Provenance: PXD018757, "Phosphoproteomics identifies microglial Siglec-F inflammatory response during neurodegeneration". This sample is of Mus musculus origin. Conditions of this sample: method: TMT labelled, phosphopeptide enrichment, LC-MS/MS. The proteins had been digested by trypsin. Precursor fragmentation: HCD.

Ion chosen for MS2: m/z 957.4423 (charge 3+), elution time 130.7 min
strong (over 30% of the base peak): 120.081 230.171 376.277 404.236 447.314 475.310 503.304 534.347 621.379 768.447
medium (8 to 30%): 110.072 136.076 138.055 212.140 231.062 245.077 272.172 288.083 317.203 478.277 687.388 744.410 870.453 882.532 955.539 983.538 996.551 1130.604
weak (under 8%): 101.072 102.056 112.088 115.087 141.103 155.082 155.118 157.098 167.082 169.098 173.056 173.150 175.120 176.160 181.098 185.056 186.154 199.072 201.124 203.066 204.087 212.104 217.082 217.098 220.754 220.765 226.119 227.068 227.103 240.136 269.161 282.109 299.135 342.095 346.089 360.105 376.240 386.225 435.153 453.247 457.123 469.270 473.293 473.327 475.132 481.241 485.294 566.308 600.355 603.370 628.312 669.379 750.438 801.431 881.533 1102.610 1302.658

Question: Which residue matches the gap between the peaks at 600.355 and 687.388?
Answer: Gap of 87.033 observed, consistent with residue mass 87.032 for serine (S).

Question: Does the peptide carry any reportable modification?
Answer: Yes: a TMT 6/10/11-plex tag on the N-terminus, phosphorylation on S8 and a TMT 6/10/11-plex tag on K23.

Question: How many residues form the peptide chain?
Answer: The peptide has 23 residues.

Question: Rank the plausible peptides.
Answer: [TMT6plex]-SSVPSGGS[Phospho]LFGDDEDDDLFSSAK[TMT6plex] - 0.99

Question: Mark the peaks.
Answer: 376.277 y1+, 447.314 y2+, 534.347 y3+, 621.379 y4+, 768.447 y5+, 881.533 y6+, 996.551 y7+, 317.203 b1+, 404.236 b2+, 503.304 b3+, 600.355 b4+, 687.388 b5+, 744.410 b6+, 801.431 b7+, 603.370 y4-H2O+, 750.438 y5-H2O+, 386.225 b2-H2O+, 485.294 b3-H2O+, 669.379 b5-H2O+, 870.453 b8-H3PO4+, 983.538 b9-H3PO4+, 1130.604 b10-H3PO4+, 1302.658 b12-H3PO4+, 376.240 a2+, 475.310 a3+, 173.056 GD internal, 203.066 DD-CO internal, 217.082 DE-CO internal, 227.068 DE-H2O internal, 231.062 DD internal, 245.077 DE internal, 288.083 GDD internal, 299.135 PSGG internal, 342.095 DDE-H2O internal, 346.089 DDD internal, 360.105 DDE internal, 435.153 FGDD internal, 475.132 DDED internal, 102.056 imm(E), 120.081 imm(F), 230.171 tag ion, 882.532 y6+ 13C

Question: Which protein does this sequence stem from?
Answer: WASH complex subunit 2 (Washc2, Q6PGL7), residues 866 to 888.

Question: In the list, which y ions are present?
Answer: y1, y2, y3, y4, y5, y6 and y7.

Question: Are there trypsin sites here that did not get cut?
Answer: No missed cleavages.

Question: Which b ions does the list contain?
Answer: b1, b2, b3, b4, b5, b6 and b7.